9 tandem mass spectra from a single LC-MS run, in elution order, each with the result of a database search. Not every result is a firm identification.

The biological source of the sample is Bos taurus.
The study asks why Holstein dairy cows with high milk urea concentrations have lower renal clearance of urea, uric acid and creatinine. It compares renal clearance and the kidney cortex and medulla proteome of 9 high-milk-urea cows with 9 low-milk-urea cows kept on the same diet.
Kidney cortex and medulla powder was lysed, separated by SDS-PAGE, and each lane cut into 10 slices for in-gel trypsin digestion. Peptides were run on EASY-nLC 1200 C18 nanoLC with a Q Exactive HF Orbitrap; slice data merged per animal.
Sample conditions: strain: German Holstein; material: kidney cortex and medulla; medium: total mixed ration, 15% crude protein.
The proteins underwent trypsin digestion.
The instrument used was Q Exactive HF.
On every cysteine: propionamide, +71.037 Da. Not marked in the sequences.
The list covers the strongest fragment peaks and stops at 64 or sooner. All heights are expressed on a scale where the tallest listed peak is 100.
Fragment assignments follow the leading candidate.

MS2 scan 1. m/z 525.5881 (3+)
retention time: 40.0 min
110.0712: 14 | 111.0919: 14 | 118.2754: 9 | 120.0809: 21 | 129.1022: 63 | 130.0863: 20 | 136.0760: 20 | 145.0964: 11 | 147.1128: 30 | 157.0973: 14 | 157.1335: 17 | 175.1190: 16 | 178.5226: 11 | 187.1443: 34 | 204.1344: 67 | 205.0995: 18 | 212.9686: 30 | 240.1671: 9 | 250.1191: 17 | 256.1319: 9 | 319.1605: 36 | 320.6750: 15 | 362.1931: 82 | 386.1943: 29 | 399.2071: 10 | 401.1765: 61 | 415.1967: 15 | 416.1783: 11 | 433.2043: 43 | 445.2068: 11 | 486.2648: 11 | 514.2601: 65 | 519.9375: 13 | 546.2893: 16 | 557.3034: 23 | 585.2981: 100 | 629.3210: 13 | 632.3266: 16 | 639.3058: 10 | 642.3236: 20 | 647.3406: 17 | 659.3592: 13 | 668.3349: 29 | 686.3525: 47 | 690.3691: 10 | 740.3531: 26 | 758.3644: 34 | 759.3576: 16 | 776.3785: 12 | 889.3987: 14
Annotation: 147.1128 is y1; 204.1344 is y2; 415.1967 is y4; 629.3210 is y6; 758.3644 is y7; 889.3987 is y8; 445.2068 is y8++; 401.1765 is b3; 514.2601 is b4; 585.2981 is b5; 686.3525 is b6; 129.1022 is y1-H2O; 130.0863 is y1-NH3; 256.1319 is y5-NH3++; 740.3531 is y7-H2O; 668.3349 is b6-H2O; 486.2648 is a4; 557.3034 is a5
Peptide call: RDEIATMETIN[Ammonia-loss]NGK (0.35) / RDEIATMETINN[Ammonia-loss]GK (0.35)

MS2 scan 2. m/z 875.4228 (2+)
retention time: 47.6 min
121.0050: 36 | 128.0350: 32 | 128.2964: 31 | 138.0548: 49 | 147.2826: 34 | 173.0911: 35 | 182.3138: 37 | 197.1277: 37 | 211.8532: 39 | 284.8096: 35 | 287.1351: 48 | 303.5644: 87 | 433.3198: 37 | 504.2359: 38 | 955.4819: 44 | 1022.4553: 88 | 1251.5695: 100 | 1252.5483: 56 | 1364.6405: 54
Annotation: 1022.4553 is y9; 1251.5695 is y11; 1364.6405 is y12; 173.0911 is b2; 287.1351 is b3
Peptide call: TANVLTQTCGLQ[Deamidated]TGDR (0.75)

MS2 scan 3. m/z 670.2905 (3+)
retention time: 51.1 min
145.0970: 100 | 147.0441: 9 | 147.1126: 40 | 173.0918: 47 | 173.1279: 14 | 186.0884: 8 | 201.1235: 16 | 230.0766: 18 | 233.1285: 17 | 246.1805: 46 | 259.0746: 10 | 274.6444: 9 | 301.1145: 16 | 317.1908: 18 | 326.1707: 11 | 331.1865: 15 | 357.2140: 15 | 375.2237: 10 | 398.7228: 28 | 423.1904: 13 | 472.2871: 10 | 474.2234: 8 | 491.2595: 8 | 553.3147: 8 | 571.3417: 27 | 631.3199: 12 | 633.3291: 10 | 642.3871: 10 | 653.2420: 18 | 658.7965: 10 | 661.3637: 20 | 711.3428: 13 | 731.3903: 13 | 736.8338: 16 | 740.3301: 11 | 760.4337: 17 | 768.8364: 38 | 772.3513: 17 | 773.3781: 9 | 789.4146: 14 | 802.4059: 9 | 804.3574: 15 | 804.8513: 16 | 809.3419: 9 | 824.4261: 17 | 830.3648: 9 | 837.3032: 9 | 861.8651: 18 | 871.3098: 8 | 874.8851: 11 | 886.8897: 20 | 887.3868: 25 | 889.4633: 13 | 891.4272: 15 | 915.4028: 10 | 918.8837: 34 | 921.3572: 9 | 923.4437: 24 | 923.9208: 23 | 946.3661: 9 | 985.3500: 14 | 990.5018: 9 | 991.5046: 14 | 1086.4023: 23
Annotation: 147.1126 is y1; 246.1805 is y2; 375.2237 is y3; 571.3417 is y5; 642.3871 is y6; 789.4146 is y7; 658.7965 is y11++; 740.3301 is y12++; 768.8364 is y13++; 804.3574 is y14++; 861.8651 is y15++; 918.8837 is y16++; 173.0918 is b2; 357.2140 is y3-H2O; 736.8338 is y13-CH4SO++; 772.3513 is y14-CH4SO++; 886.8897 is y16-CH4SO++; 145.0970 is a2; 301.1145 is internal-AND; 326.1707 is internal-PVE; 887.3868 is y16-CH4SO++ isotope
Peptide call: TANDAGYFDNEM[Oxidation]APVEVK and a sodium ion in place of a proton (+21.982 Da), position not fixed by the fragments (0.90)

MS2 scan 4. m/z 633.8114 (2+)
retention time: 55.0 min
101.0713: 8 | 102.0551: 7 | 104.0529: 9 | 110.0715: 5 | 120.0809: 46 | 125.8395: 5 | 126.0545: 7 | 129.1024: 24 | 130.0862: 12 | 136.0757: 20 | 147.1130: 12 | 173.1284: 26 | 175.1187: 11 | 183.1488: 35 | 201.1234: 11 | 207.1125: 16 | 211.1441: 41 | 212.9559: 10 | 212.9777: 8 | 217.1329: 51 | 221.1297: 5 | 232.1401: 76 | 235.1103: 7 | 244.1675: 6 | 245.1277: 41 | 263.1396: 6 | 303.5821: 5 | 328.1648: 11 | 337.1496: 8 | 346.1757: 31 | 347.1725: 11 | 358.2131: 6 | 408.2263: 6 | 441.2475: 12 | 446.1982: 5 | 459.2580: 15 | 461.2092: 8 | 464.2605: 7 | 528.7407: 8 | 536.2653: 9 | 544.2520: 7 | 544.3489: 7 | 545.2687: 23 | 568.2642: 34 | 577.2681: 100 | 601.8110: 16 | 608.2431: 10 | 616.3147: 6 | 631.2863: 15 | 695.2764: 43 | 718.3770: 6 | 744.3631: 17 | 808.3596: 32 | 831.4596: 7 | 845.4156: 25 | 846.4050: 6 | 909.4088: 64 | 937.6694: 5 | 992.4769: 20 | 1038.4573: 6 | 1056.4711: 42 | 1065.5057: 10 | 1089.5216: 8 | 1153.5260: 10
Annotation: 175.1187 is y1; 232.1401 is y2; 461.2092 is y4; 608.2431 is y5; 695.2764 is y6; 808.3596 is y7; 909.4088 is y8; 1056.4711 is y9; 528.7407 is y9++; 1153.5260 is y10; 577.2681 is y10++; 211.1441 is b2; 358.2131 is b3; 459.2580 is b4; 744.3631 is y7-CH4SO; 845.4156 is y8-CH4SO; 446.1982 is y8-H2O++; 992.4769 is y9-CH4SO; 1038.4573 is y9-H2O; 545.2687 is y10-CH4SO++; 568.2642 is y10-H2O++; 441.2475 is b4-H2O; 183.1488 is a2; 601.8110 is p-CH4SO++; 173.1284 is internal-LS-CO; 201.1234 is internal-LS; 217.1329 is internal-PF-CO; 245.1277 is internal-PF; 328.1648 is internal-PFT-H2O; 346.1757 is internal-PFT; 104.0529 is imm. M; 120.0809 is imm. F
Peptide call: IPFTLSM[Oxidation]NN[Deamidated]GR (0.95)

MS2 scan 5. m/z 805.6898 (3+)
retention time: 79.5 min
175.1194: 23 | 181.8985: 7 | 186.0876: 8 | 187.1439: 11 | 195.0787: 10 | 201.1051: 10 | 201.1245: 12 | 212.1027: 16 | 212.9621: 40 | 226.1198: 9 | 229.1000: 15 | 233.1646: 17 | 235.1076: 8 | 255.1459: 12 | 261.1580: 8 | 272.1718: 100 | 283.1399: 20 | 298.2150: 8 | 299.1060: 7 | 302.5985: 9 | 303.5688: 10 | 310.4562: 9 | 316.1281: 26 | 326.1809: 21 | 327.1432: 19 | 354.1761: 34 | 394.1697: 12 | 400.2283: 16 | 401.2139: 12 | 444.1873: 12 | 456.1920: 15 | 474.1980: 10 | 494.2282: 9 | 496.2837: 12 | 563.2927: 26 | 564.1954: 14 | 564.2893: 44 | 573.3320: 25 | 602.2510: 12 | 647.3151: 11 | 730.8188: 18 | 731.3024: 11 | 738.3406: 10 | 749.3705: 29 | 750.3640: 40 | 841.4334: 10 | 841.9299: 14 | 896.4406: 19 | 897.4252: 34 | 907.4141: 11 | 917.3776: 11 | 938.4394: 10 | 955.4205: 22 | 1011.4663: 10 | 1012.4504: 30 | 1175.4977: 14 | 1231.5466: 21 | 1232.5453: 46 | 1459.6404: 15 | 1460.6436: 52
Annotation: -
Peptide call: unidentified

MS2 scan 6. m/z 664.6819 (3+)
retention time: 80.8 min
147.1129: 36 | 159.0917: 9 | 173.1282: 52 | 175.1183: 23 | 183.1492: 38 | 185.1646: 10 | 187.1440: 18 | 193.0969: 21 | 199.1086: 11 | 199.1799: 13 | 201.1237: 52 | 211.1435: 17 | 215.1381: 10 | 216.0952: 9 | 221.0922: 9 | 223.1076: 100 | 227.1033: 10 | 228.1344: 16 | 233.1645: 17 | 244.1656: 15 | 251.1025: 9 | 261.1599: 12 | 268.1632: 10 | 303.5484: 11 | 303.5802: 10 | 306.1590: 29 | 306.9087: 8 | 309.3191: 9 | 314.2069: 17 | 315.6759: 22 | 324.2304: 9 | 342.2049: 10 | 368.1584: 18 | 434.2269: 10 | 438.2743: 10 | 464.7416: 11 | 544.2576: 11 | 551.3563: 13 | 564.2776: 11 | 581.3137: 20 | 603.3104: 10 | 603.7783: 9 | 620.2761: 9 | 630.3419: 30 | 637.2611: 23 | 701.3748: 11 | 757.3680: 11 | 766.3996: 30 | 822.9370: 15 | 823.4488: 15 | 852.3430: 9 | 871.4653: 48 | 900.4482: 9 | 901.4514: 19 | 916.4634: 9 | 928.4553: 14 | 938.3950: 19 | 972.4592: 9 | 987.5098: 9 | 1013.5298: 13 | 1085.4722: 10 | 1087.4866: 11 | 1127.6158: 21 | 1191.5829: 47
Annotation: 147.1129 is y1; 434.2269 is y4; 630.3419 is y6; 315.6759 is y6++; 701.3748 is y7; 1191.5829 is y11; 766.3996 is y14++; 822.9370 is y15++; 871.4653 is y16++; 581.3137 is y16+++; 251.1025 is b2; 223.1076 is a2; 268.1632 is internal-APV; 551.3563 is internal-PILNI
Peptide call: SYPILNIPEELAPVATDK, carrying a sodium ion in place of a proton (+21.982 Da) at an undetermined site (0.40)

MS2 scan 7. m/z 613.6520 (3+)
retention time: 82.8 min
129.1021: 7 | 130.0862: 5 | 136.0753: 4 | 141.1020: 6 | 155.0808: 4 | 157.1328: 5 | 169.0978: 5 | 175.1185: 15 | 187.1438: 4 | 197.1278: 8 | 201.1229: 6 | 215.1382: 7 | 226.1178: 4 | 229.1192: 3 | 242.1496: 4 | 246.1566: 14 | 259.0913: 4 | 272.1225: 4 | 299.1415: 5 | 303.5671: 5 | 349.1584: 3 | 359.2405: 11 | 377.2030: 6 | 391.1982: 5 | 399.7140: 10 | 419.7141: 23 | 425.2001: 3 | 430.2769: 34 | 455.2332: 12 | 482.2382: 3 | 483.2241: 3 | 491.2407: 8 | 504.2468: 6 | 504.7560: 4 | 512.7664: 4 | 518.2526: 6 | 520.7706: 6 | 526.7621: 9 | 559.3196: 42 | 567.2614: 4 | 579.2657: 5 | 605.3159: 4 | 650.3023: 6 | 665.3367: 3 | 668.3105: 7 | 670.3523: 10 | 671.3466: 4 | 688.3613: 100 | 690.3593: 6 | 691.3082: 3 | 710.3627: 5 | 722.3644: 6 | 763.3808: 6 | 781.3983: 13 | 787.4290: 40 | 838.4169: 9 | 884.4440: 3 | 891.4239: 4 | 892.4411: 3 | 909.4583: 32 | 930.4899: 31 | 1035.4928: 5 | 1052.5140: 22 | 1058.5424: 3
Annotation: 175.1185 is y1; 246.1566 is y2; 359.2405 is y3; 430.2769 is y4; 559.3196 is y5; 688.3613 is y6; 787.4290 is y7; 930.4899 is y8; 1058.5424 is y9; 884.4440 is y16++; 169.0978 is b2; 226.1178 is b3; 567.2614 is b6; 668.3105 is b7; 781.3983 is b8; 391.1982 is b8++; 909.4583 is b9; 455.2332 is b9++; 1052.5140 is b10; 526.7621 is b10++; 670.3523 is y6-H2O; 520.7706 is y9-H2O++; 650.3023 is b7-H2O; 763.3808 is b8-H2O; 892.4411 is b9-NH3; 1035.4928 is b10-NH3; 518.2526 is b10-NH3++; 141.1020 is a2; 155.0808 is internal-PG; 187.1438 is internal-TL-CO; 197.1278 is internal-TL-H2O; 201.1229 is internal-VE-CO; 215.1382 is internal-TL; 229.1192 is internal-VE; 242.1496 is internal-LQ; 259.0913 is internal-EE; 272.1225 is internal-QE[Methyl]; 349.1584 is internal-PGGH
Peptide call: APGGHFTLQE[Methyl]VEEALAR (0.90)

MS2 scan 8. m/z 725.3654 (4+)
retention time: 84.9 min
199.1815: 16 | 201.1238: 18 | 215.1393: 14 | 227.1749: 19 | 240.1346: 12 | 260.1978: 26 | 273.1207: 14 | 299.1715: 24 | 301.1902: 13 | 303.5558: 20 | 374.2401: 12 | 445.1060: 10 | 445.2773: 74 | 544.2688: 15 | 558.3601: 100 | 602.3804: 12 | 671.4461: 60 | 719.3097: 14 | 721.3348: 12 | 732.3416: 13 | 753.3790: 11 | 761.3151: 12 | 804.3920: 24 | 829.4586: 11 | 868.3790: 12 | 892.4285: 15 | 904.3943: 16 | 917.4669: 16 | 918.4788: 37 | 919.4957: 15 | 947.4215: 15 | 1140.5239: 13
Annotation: 260.1978 is y2; 374.2401 is y3; 445.2773 is y4; 558.3601 is y5; 671.4461 is y6; 719.3097 is b7; 947.4215 is b9; 868.3790 is b15++; 917.4669 is y16-NH3++; 199.1815 is internal-IL-CO; 215.1393 is internal-LT; 227.1749 is internal-IL; 273.1207 is internal-SGQ; 299.1715 is internal-GQI
Peptide call: AGLTM[Oxidation]NDIDVFEFHEAFSGQILANLK at M+2 (0.90)

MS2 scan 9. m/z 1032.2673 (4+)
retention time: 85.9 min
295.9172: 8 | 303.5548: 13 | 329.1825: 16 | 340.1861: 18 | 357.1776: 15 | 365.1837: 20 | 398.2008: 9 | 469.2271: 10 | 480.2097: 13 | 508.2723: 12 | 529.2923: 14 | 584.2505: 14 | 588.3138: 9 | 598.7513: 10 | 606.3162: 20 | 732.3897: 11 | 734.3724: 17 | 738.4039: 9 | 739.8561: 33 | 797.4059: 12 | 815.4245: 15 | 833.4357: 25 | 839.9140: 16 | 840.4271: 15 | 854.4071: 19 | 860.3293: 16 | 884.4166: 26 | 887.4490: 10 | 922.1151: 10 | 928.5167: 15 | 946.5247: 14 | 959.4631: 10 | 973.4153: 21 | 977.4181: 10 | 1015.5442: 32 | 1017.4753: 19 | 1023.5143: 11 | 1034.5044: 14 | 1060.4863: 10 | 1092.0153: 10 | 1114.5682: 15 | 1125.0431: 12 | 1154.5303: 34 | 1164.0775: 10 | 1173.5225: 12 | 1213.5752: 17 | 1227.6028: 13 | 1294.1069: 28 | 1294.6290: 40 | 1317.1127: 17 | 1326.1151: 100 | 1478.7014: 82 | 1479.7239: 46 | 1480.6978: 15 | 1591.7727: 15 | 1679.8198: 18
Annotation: 365.1837 is y3; 480.2097 is y4; 854.4071 is y7; 1017.4753 is y8; 1154.5303 is y9; 1478.7014 is y12; 739.8561 is y12++; 1591.7727 is y13; 839.9140 is y14++; 1034.5044 is y17++; 1092.0153 is y18++; 1326.1151 is y22++; 884.4166 is y22+++; 922.1151 is y23+++; 606.3162 is b5; 734.3724 is b6; 833.4357 is b7; 946.5247 is b8; 887.4490 is y15-H2O++; 1317.1127 is y22-H2O++; 588.3138 is b5-H2O; 815.4245 is b7-H2O; 928.5167 is b8-H2O; 1015.5442 is b9-H2O; 329.1825 is internal-LSQ; 340.1861 is internal-LPE; 357.1776 is internal-DIQ; 469.2271 is internal-PEIE
Peptide call: TLYDIQVLSLSQLPEIEDM[Oxidation]EISLPNIHYFNIDMSK at M+1 (0.85)